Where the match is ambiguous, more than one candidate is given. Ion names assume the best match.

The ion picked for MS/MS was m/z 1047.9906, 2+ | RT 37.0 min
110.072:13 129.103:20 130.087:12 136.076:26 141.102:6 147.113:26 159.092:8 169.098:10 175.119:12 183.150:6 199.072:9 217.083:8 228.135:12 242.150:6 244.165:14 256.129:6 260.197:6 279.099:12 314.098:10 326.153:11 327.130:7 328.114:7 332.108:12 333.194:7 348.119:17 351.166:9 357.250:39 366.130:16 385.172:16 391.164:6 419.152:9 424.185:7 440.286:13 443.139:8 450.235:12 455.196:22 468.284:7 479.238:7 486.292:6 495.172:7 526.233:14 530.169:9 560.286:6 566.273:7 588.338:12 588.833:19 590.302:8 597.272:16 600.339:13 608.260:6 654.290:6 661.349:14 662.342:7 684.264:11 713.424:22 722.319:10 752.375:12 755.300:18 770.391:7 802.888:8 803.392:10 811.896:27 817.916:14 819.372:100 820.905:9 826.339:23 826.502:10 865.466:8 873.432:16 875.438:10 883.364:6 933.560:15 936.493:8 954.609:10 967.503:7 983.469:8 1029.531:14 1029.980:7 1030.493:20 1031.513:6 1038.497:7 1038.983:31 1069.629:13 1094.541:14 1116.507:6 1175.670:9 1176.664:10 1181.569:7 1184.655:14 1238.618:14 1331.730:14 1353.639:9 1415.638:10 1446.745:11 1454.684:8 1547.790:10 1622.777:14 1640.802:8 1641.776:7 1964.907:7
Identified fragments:
147.113 → y1
260.197 → y2
357.250 → y3
486.292 → y4
600.339 → y5
713.424 → y6
826.502 → y7
954.609 → y8
1069.629 → y9
1184.655 → y10
1331.730 → y11
1446.745 → y12
1547.790 → y13
817.916 → y14(2+)
875.438 → y15(2+)
983.469 → y17(2+)
217.083 → b2
129.103 → y1-H2O
130.087 → y1-NH3
468.284 → y4-H2O
199.072 → b2-H2O
328.114 → b3-H2O
443.139 → b4-H2O
530.169 → b5-H2O
1038.983 → precursor-H2O(2+)
314.098 → internal SED-H2O
332.108 → internal SED
Candidate: ESEDSTDFN[+0.9840]DKILNEPLK
Match confidence: near certain, 99%
Modified residues: deamidation on N9
Molecular formula: C89H139N21O37
Theoretical neutral mass: 2093.9641 Da
Mass error: +1.2 ppm
Share of listed intensity explained: 29%
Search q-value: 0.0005
From protein: Small ribosomal subunit protein uS2m (MRPS2, Q9Y399)
Location: 51-68
Taxon: Homo sapiens
Measured neutral mass: 2093.967 Da

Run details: The sample derives from Homo sapiens. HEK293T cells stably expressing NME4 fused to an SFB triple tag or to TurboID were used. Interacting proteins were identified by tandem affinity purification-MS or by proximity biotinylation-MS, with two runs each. Recorded for this sample: strain: HEK293T; material: cells; treatment: bait: NME4. The proteins underwent trypsin digestion. MS/MS on Q Exactive HF, fragmentation by HCD.